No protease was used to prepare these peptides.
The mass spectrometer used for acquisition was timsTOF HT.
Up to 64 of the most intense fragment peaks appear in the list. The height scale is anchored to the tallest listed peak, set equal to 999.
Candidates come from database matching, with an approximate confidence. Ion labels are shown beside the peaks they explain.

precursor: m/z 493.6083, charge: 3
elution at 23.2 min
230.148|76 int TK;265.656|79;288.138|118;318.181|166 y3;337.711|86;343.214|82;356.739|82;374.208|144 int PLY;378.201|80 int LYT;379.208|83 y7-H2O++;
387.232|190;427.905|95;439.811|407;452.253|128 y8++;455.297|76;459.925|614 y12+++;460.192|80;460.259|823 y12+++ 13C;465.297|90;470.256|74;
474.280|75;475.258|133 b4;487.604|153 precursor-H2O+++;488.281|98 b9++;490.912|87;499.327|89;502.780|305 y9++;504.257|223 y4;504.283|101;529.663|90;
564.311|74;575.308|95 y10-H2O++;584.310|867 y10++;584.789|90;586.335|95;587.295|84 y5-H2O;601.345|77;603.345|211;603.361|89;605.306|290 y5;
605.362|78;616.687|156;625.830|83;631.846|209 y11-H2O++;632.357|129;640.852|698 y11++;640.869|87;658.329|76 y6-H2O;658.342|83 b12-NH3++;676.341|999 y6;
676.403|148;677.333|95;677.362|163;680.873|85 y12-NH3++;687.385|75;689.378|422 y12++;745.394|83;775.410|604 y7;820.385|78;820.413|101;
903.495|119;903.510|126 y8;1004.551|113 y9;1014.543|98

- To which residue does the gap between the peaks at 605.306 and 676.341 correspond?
  Observed 71.035, residue mass 71.037, matched to alanine (A).

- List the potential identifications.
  {"TPLYTKVATWGNK": "99%"}